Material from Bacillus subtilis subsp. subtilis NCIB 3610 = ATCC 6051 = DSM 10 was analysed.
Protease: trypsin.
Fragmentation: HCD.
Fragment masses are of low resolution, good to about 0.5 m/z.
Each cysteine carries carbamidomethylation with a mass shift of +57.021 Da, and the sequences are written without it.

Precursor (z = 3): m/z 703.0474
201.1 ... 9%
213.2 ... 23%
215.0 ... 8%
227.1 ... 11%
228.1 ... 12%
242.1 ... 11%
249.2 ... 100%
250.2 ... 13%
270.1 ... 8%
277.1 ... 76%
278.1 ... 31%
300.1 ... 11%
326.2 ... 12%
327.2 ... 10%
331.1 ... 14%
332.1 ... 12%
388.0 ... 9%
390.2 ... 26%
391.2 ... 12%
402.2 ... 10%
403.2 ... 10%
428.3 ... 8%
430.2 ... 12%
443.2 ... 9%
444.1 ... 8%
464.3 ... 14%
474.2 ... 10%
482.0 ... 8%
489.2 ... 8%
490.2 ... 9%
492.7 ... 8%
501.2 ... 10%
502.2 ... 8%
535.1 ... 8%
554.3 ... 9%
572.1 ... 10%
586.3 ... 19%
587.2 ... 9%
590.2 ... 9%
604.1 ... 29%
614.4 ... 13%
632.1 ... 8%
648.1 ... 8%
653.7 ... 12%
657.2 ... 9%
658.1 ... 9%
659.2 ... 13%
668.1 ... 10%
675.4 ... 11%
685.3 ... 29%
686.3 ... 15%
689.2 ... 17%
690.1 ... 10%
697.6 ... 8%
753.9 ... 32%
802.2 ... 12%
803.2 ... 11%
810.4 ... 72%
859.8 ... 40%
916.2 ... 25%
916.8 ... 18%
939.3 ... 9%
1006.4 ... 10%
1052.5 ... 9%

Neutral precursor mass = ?
2106.120 Da = 3 × (m/z − 1.00728).

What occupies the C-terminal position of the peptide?
K (lysine).

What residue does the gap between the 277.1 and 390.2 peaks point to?
The spacing comes out at 113.1. That corresponds to leucine or isoleucine (L/I), residue mass 113.1.

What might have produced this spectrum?
YLLVINASNIDKDLAWMK
Certainty: 99%
Also possible: none found

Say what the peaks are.
y3 +WMK	464.3
y4 +A	535.1
y8	1006.4
y13^2	753.9
y14^2 +I	810.4
y15^2 +V	859.8
y16^2 +L	916.2
b2 +YL	277.1
b3 +L	390.2
b4 +V	489.2
a2	249.2

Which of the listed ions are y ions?
y3, y4, y8, y13, y14, y15 and y16.

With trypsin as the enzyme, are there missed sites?
No cut occurred after K12, so the count is 1.

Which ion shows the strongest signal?
The ion at m/z 249.2 is a2, corresponding to the first 2 residues (YL), charge 1+, minus CO.